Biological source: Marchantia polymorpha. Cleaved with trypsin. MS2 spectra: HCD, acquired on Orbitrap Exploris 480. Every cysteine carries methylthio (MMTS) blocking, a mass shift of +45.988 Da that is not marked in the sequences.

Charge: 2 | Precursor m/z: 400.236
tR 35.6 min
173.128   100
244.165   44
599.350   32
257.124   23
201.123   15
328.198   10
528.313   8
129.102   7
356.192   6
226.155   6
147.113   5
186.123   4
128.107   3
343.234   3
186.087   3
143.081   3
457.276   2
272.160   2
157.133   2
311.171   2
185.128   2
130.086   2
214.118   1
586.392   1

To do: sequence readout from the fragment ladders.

The neutral mass of the precursor (m/z 400.236, 2+) is 798.457 Da.

y ladder from the C-terminus, baseline water + proton = 19.018:
y1 147.113: +128.095 = K
y2 244.165: +97.052 = P
y3 343.234: +99.069 = V
y4 457.276: +114.042 = N
y5 528.313: +71.037 = A
y6 599.350: +71.037 = A
Interval from the last y ion to the full peptide (MH+): 200.11 = possibly L/I + S, or T + V

b series, N-terminal residue first, counted from a proton (1.007):
b2 201.123: +200.116 = possibly L/I + S, or T + V
b3 272.160: +71.037 = A

Sequence with mass gaps: <200.116>AANVPK.

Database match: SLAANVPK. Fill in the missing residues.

200.116 Da is SL, whose residues add up to 200.116.
Its calculated mass is 798.460 Da, and the precursor gives 798.457.

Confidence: high
Peak identities: {"y1": 147.11, "y2": 244.17, "y3": 343.23, "y4": 457.28, "y5": 528.31, "y6": 599.35, "b2": 201.12, "b3": 272.16, "y1-H2O": 129.10, "y1-NH3": 130.09, "y2-H2O": 226.16, "a2": 173.13, "int(AA)": 143.08, "int(LA-CO)": 157.13, "int(LA)": 185.13, "int(AN)": 186.09, "int(NV-CO)": 186.12, "int(NV)": 214.12, "int(AAN)": 257.12, "int(NVP)": 311.17, "int(AANV)": 356.19}